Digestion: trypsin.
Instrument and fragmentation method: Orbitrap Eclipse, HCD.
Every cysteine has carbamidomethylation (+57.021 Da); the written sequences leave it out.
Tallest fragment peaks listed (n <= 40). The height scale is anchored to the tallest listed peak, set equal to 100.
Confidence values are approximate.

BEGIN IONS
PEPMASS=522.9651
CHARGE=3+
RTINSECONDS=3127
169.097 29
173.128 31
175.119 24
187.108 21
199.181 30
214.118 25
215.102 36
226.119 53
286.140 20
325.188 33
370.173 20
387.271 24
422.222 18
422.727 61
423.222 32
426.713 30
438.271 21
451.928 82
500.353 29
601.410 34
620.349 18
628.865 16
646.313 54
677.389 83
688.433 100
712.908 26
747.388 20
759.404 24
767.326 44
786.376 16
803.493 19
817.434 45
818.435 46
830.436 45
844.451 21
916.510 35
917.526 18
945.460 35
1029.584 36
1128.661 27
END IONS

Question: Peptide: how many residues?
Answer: Number of residues: 15.

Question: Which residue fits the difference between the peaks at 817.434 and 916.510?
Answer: The gap comes to 99.076. The residue that fits is valine (V), residue mass 99.068.

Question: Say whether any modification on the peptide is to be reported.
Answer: No.

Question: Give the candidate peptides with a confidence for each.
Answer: {"AAAPQVLVGKENLEK": "secure"}

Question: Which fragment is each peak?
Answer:
y7	817.43
y8	916.51
y9	1029.58
y10	1128.66
y11^2+	628.87
y12^2+	677.39
y12^3+	451.93
y13^2+	712.91
b3	214.12
y11-NH3^2+	620.35
int. PQV	325.19
int. PQVL	438.27
y7 iso1	818.44